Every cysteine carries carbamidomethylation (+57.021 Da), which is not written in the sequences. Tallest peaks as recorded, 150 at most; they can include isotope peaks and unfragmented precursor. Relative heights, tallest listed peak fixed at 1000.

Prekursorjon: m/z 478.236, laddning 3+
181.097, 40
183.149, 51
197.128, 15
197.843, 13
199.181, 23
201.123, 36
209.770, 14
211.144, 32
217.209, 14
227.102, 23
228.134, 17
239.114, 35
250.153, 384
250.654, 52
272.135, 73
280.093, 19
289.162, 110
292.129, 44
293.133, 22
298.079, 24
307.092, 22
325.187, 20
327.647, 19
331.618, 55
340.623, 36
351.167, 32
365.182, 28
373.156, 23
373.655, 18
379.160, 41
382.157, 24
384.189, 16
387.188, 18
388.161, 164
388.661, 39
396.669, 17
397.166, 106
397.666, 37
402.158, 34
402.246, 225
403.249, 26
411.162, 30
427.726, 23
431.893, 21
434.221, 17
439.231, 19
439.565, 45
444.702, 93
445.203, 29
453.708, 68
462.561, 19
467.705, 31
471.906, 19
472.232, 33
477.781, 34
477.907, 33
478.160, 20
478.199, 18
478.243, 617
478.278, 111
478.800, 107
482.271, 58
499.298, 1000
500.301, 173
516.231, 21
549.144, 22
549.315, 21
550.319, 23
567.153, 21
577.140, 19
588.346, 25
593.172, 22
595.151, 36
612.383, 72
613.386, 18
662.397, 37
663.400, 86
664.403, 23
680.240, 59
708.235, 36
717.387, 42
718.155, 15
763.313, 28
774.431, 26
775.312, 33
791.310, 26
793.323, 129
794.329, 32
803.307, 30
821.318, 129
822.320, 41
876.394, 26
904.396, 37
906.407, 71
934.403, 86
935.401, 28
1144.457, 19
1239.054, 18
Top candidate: DSCAHLLIPLNR + an aluminium ion in place of three protons (+23.958 Da) (site open) [0.90]
Protein: NADH dehydrogenase [ubiquinone] 1 beta subcomplex subunit 7 (CTHT_0042030, G0SAE9)
Species: Chaetomium thermophilum
Assigned peaks: 289.16 is y2, 402.25 is y3, 499.30 is y4, 250.15 is y4++, 612.38 is y5, 595.15 is b5, 298.08 is b5++, 708.24 is b6, 821.32 is b7, 411.16 is b7++, 934.40 is b8, 467.71 is b8++, 516.23 is b9++, 272.14 is y2-NH3, 482.27 is y4-NH3, 577.14 is b5-H2O, 803.31 is b7-H2O, 402.16 is b7-H2O++, 567.15 is a5, 680.24 is a6, 793.32 is a7, 906.41 is a8, 472.23 is p-H2O+++, 183.15 is int. IP-CO, 211.14 is int. IP, 228.13 is int. LN, 325.19 is int. PLN, 250.65 is y4++ M+1, 403.25 is y3 M+1, 500.30 is y4 M+1, 613.39 is y5 M+1, 794.33 is a7 M+1, 822.32 is b7 M+1, 935.40 is b8 M+1

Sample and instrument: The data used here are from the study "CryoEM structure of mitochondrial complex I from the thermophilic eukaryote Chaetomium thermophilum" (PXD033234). The sample was sourced from Thermochaetoides thermophila. Experimental condition: material: purified mitochondrial complex I. The digest was prepared with trypsin. Instrument = Orbitrap Fusion Lumos; fragmentation = HCD.